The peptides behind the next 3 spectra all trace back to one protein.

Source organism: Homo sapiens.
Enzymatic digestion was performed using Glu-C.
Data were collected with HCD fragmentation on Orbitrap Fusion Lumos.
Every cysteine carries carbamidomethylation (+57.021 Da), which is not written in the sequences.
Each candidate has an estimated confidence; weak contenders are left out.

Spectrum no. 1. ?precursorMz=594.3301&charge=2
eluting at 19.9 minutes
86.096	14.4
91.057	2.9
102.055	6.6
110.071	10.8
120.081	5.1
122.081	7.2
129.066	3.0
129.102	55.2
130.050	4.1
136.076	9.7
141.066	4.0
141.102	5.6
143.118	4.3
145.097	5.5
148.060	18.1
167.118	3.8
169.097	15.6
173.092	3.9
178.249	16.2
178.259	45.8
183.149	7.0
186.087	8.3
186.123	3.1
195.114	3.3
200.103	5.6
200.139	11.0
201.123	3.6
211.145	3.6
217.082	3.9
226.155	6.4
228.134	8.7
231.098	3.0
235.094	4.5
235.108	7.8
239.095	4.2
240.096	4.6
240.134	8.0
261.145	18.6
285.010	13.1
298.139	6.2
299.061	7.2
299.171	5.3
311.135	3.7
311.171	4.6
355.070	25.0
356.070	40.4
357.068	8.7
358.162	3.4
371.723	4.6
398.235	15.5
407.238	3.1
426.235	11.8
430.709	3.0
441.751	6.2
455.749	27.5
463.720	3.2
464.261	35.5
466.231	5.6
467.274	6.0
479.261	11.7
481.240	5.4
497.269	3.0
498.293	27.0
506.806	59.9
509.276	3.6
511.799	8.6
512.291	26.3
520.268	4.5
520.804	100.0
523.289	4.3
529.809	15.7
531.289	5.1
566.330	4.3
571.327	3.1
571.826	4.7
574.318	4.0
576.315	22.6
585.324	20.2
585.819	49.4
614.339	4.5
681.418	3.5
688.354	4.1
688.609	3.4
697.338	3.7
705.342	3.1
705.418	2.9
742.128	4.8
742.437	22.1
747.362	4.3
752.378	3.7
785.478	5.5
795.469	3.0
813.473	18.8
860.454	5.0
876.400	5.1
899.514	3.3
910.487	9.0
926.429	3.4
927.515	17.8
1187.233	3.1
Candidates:
- (pyro)-QAKRFKANLE, almost certain
Explained peaks:
86.096	imm L/I
102.055	imm E
120.081	imm F
130.050	y1-H2O
148.060	y1
186.087	int(AN)
200.139	int(AK)
228.134	int(NL)
261.145	y2
299.171	int(ANL)
311.171	b3
358.162	y3-NH3
371.723	b6++
398.235	b7-H2O++
407.238	b7++
455.749	b8-NH3++
464.261	b8++
467.274	b4
511.799	b9-H2O++
512.291	b9-NH3++
520.804	b9++
529.809	y9-H2O++
574.318	y5
585.324	prec-H2O++
585.819	prec-NH3++
614.339	b5
742.437	b6
785.478	a7
795.469	b7-H2O
813.473	b7
860.454	y7-NH3
899.514	a8
910.487	b8-NH3
927.515	b8

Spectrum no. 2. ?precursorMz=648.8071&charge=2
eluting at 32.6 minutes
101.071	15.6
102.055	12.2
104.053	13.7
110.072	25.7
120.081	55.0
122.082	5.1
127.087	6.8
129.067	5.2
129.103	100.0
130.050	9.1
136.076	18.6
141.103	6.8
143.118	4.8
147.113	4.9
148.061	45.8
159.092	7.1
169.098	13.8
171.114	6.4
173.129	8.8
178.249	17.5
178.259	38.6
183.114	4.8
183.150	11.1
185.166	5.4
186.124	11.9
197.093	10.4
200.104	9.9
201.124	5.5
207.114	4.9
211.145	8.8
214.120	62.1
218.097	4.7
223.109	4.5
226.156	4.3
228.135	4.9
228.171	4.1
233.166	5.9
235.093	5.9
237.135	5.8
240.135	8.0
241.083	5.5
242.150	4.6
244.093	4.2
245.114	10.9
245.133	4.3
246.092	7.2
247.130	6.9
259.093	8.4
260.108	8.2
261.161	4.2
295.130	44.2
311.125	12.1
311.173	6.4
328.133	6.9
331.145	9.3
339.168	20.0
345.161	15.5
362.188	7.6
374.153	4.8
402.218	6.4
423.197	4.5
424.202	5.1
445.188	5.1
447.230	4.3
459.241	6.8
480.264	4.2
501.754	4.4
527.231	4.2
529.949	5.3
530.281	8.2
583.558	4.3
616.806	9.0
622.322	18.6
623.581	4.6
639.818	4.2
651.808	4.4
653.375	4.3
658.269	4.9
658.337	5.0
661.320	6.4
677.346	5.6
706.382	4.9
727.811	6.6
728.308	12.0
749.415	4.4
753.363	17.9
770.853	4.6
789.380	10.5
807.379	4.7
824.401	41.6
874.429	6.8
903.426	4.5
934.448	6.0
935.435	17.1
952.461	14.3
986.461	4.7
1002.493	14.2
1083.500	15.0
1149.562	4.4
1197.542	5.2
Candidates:
- VNMQAMKAQFE, almost certain
Explained peaks:
101.071	imm Q
102.055	imm E
104.053	imm M
120.081	imm F
130.050	y1-H2O
148.061	y1
186.124	a2
197.093	b2-NH3
200.104	int(QA)
214.120	b2
218.097	int(NM-CO)
246.092	int(NM)
260.108	int(MQ)
295.130	y2
328.133	b3-NH3
331.145	int(MQA)
345.161	b3
374.153	int(NMQ)
402.218	int(AMKA)
445.188	int(NMQA)
459.241	int(QAMK)
501.754	b9++
527.231	b5-NH3
622.322	y5
658.269	b6-NH3
753.363	y6
807.379	y7-NH3
824.401	y7
874.429	b8
934.448	y8-H2O
935.435	y8-NH3
952.461	y8
1002.493	b9
1083.500	y9
1149.562	b10
1197.542	y10

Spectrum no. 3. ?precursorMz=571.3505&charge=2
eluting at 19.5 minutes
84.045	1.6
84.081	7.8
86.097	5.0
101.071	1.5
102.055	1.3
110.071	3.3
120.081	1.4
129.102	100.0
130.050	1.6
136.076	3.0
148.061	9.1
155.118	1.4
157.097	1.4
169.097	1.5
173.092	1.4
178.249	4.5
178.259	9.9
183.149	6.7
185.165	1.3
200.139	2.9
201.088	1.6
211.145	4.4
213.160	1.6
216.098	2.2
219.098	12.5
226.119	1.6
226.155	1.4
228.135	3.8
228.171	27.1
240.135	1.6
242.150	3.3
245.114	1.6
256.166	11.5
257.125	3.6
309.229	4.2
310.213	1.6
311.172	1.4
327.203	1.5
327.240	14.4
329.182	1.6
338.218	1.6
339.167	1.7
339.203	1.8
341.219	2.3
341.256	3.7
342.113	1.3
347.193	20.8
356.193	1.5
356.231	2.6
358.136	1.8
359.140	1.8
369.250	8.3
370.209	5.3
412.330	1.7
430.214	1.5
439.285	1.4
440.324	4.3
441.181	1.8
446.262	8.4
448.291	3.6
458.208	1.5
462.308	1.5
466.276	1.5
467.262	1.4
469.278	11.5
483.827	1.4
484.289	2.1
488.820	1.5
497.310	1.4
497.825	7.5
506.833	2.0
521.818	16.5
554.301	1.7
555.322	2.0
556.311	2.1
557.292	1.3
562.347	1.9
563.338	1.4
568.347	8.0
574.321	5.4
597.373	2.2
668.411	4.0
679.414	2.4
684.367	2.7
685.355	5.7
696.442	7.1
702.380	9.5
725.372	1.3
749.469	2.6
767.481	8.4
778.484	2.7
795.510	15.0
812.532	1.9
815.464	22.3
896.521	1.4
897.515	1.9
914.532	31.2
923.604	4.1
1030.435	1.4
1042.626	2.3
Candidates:
- VKVLQQVKAE, almost certain
Explained peaks:
84.045	imm E-H2O
84.081	imm K-NH3
86.097	imm L/I
101.071	imm Q
102.055	imm E
130.050	y1-H2O
148.061	y1
185.165	int(VL-CO)
200.139	int(KA)
201.088	y2-H2O
211.145	b2-NH3
213.160	int(VL)
219.098	y2
228.135	int(QV)
228.171	b2
242.150	int(LQ)
257.125	int(QQ)
309.229	b3-H2O
310.213	b3-NH3
327.240	b3
329.182	y3-H2O
341.219	int(VLQ)
341.256	int(KVL)
347.193	y3
356.193	int(QQV)
356.231	int(QVK)
370.209	int(LQQ)
412.330	a4
440.324	b4
446.262	y4
462.308	b8++
469.278	int(VLQQ)
484.289	int(QQVK)
488.820	b9-H2O++
497.825	b9++
521.818	y9++
556.311	y5-H2O
557.292	y5-NH3
562.347	prec-H2O++
574.321	y5
679.414	b6-NH3
684.367	y6-H2O
685.355	y6-NH3
696.442	b6
702.380	y6
778.484	b7-NH3
795.510	b7
815.464	y7
896.521	y8-H2O
897.515	y8-NH3
914.532	y8
923.604	b8
1042.626	y9

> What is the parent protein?
Myosin-10 (MYH10, P35580).